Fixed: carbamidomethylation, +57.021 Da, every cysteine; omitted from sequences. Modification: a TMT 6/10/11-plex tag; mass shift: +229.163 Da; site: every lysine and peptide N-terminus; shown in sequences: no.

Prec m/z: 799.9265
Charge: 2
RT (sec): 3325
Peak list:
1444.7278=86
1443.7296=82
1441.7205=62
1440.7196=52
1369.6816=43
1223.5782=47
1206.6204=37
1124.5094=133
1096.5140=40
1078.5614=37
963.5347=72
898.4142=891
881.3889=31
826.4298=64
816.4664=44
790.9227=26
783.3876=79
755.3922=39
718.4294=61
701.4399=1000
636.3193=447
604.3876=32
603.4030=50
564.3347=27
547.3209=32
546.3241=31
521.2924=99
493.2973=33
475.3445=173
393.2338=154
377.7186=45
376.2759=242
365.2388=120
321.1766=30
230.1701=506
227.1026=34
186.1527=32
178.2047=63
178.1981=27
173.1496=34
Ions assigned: 376.2759 is y1 +K; 475.3445 is y2 +V; 604.3876 is y3 +E; 701.4399 is y4 +P; 816.4664 is y5 +D; 963.5347 is y6 +F; 1078.5614 is y7 +D; 1206.6204 is y8 +Q; 393.2338 is b1 +Y; 521.2924 is b2 +Q; 636.3193 is b3 +D; 783.3876 is b4 +F; 898.4142 is b5 +D; 1124.5094 is b7 +PE; 1223.5782 is b8 +V; 881.3889 is b5-NH3; 365.2388 is a1; 493.2973 is a2; 755.3922 is a4; 1096.5140 is a7; 790.9227 is p-H2O^2; 227.1026 is int(PE); 230.1701 is intact tag
Top candidate: YQDFDPEVK, 0.99
Molecular formula: C68[13C]8H113N13[15N]2O22 | Share of listed intensity explained: 84% | Bonds covered: 8 of 8 | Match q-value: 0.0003 | Species: Mus musculus | Stretches of unproven order: none

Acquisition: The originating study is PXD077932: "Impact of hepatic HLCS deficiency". Taxon: Mus musculus. Recorded for this sample: run type: fraction series; material: liver; genotype: Hlcs floxed; time: 24 h fasted; tmt mix: eGFP-injected control and iCre-injected Hlcs liver knockout; fraction: 16. For digestion, trypsin was used. For these measurements the instrument was Orbitrap Fusion Lumos and fragmentation was done by HCD.